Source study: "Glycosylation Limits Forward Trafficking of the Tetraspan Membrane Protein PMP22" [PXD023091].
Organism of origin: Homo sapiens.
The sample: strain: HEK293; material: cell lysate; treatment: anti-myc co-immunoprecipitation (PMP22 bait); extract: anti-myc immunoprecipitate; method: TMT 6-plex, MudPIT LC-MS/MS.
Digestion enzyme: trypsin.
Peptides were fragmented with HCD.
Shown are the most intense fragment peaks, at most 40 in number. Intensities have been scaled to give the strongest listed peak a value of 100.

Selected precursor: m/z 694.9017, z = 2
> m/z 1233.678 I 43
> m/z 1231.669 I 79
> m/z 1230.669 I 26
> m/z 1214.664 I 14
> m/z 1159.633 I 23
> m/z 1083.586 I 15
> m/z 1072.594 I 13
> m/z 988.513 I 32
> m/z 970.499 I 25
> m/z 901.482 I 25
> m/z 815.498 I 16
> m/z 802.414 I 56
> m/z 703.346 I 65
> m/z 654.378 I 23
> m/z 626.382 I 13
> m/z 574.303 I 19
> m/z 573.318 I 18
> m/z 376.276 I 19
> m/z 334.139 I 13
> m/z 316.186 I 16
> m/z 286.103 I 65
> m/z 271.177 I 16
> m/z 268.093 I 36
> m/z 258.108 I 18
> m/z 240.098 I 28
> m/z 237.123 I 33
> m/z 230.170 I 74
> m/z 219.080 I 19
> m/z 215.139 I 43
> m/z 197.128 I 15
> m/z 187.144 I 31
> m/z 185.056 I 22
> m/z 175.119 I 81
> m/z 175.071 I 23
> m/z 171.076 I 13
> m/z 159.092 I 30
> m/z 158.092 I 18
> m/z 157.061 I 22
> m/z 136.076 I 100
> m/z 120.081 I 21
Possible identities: {"(tmt)-SQEEVVSLLR": 0.99}
Modifications: a TMT 6/10/11-plex tag on the N-terminus
Chemical formula: C57[13C]4H106N15[15N]O20
Precursor mass error: +1.1 ppm
Explained intensity: 36%
Backbone bonds with an ion: 7 of 9
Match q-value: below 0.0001
Residues whose order the peaks leave open: Q2-E3
Marked peaks:
| m/z | ion |
|---|---|
| 158.092 | y1-NH3 |
| 175.119 | y1 |
| 230.170 | whole tag |
| 271.177 | y2-NH3 |
| 574.303 | b3 |
| 703.346 | b4 |
| 802.414 | b5 |
| 815.498 | y7 |
| 901.482 | b6 |
| 970.499 | b7-H2O |
| 988.513 | b7 |
| 1072.594 | y9 |
| 1083.586 | b8-H2O |